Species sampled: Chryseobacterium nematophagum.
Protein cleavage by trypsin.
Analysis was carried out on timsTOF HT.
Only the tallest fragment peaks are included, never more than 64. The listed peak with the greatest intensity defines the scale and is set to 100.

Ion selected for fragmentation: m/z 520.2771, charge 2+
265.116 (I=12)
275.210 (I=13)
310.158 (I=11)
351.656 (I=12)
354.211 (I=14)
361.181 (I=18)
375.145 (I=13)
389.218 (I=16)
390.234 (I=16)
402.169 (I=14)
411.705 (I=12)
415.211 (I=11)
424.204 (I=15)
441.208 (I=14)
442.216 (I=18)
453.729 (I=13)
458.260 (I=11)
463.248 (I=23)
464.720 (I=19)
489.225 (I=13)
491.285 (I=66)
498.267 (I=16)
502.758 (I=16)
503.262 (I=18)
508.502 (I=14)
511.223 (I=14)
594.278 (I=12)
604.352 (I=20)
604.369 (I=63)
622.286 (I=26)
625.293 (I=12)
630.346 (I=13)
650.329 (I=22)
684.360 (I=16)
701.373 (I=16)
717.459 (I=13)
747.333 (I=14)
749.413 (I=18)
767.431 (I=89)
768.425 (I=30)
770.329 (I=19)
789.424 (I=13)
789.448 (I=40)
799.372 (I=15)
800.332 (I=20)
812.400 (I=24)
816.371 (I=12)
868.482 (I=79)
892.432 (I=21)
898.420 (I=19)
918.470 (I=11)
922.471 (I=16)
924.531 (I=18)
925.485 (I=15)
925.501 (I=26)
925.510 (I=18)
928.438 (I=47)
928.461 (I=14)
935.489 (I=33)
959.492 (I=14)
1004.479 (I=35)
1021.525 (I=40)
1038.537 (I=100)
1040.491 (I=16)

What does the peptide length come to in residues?
Its length is 9 residues.

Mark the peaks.
275.210 y2, 390.234 y3, 491.285 y4, 604.369 y5, 767.431 y6, 868.482 y7, 925.501 y8, 463.248 y8++, 749.413 y6-H2O, 747.333 b7-H2O, 458.260 internal LTDK

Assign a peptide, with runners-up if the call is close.
* NGTYLTDKK - 0.99

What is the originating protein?
Beta-glucosidase (D1632_13005, A0A3M7L715), residues 254 to 262; the same sequence is also encoded elsewhere (other genes: 1).

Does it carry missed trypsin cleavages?
Missed after K8; count 1.

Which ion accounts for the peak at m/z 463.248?
That's y8++ at m/z 463.248, in other words the last 8 residues (GTYLTDKK), charge 2+.